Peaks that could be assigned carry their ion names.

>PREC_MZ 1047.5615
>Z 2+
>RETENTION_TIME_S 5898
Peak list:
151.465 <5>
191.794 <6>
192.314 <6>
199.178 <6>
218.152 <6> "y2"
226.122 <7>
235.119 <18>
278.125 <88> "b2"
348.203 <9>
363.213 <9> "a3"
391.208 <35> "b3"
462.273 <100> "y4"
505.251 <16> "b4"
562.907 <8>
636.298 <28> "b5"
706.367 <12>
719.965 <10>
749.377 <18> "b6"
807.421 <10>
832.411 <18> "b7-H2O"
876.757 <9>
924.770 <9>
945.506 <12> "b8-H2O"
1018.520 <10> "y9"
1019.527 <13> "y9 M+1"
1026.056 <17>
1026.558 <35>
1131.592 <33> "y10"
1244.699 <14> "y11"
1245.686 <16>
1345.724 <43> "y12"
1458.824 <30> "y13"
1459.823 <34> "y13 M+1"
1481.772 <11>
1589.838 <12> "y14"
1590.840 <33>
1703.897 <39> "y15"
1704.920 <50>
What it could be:
1. [Carbamyl]-PHINMLTILAEENLPFAK (confident)
Elemental formula: C95H152N24O27S
Precursor error: +5.0 ppm
Explained intensity: 67%
Bonds covered: 10 of 17
Protein: Pre-mRNA cleavage complex 2 protein Pcf11 (PCF11, O94913)
Protein positions: 35-52

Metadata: Sample: Homo sapiens. Enzyme: trypsin. Precursors were fragmented using HCD.